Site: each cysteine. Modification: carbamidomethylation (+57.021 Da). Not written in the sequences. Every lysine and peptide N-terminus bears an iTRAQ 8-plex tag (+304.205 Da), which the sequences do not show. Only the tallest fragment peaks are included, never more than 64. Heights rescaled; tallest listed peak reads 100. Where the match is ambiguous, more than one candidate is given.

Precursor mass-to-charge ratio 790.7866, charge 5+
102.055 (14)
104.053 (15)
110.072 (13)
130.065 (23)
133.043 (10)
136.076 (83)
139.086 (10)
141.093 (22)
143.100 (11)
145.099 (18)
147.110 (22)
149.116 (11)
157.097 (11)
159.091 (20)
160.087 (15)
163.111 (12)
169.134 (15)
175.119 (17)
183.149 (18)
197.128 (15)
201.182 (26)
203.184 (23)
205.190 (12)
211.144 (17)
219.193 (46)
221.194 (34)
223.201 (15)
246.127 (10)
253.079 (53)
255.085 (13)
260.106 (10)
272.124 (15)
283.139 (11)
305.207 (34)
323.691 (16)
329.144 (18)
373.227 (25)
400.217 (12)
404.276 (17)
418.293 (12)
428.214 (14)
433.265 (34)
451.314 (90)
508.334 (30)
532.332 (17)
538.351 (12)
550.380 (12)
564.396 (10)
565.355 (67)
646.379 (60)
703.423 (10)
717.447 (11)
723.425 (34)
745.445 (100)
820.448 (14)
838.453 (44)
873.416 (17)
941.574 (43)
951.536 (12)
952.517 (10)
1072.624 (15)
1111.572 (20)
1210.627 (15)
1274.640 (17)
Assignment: QVNVPVMTN(deam)N(deam)DCDSVYGIVGDGVVCIDGTGGK
Confidence in the match: long shot
Competing matches: QVNVPVMTN(deam)NDCDSVYGIVGDGVVCIDGTGGK as its M+1 isotope [long shot]; QVNVPVMTNN(deam)DCDSVYGIVGDGVVCIDGTGGK as its M+1 isotope [long shot]
The extra dalton could be deamidation or an isotope peak.
Interpreted peaks for the first candidate: [(745.445, "b4"), (451.314, "y1"), (136.076, "imm. Y"), (565.355, "y3"), (646.379, "b3"), (838.453, "y6"), (941.574, "b6"), (433.265, "b1"), (723.425, "y5"), (508.334, "y2"), (1111.572, "y8"), (329.144, "int VGDG"), (532.332, "b2"), (272.124, "int VGD"), (169.134, "int VP-CO"), (104.053, "imm. M"), (197.128, "int VP"), (1210.627, "y9"), (1072.624, "b7"), (820.448, "y6-H2O"), (951.536, "y7"), (157.097, "int VG"), (717.447, "a4"), (133.043, "imm. C(cam)"), (260.106, "int VC")]

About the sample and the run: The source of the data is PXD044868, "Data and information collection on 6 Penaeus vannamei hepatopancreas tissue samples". Sample: Penaeus vannamei. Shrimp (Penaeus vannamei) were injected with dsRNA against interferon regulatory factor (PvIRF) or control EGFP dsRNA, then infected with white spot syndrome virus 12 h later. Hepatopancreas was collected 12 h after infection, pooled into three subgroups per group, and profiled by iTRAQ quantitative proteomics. Sample conditions: material: hepatopancreas; treatment: white spot syndrome virus infection; time: 12 h post infection. Digested with trypsin. The instrument was Q Exactive HF.